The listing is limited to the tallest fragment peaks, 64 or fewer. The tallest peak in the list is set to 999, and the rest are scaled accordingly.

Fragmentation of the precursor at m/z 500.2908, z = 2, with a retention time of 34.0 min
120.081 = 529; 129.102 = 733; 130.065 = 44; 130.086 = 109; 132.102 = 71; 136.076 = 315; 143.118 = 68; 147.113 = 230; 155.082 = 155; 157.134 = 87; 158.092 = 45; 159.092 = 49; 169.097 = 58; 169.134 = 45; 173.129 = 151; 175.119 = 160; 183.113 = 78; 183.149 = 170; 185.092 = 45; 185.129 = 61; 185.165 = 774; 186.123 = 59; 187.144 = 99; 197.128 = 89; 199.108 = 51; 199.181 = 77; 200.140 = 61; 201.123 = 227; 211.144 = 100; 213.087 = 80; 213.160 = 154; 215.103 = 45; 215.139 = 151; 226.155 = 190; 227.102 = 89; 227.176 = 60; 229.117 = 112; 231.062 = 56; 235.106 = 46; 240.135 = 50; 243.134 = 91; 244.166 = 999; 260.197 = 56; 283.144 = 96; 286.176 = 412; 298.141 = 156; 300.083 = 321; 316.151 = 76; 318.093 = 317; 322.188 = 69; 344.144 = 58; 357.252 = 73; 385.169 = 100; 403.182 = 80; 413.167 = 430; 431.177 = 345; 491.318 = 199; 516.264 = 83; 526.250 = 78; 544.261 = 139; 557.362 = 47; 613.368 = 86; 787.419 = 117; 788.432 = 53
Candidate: VLDDSLIPK
Probability correct: 0.99
Mods: none
Calculated mass: 998.5648 Da
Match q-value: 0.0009
Neutral mass: 998.567 Da
Peptide ends: one end was not made by the enzyme
Residues the ladder does not order: V1-L2, S5-L6
Labelled peaks: 244.166 [y2+]; 185.165 [a2+]; 129.102 [y1-H2O+]; 431.177 [LDDS internal]; 300.083 [DDS-H2O internal]; 318.093 [DDS internal]; 147.113 [y1+]; 226.155 [y2-H2O+]; 298.141 [DSL-H2O internal]; 213.160 [b2+]; 787.419 [y7+]; 130.086 [y1-NH3+]; 316.151 [DSL internal]; 357.252 [y3+]; 344.144 [LDD internal]; 557.362 [y5+]

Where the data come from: Sample details: organism: Alternaria alternata; material: resting conidia. The peptides come from proteins digested with trypsin. Spectra were acquired on Q Exactive.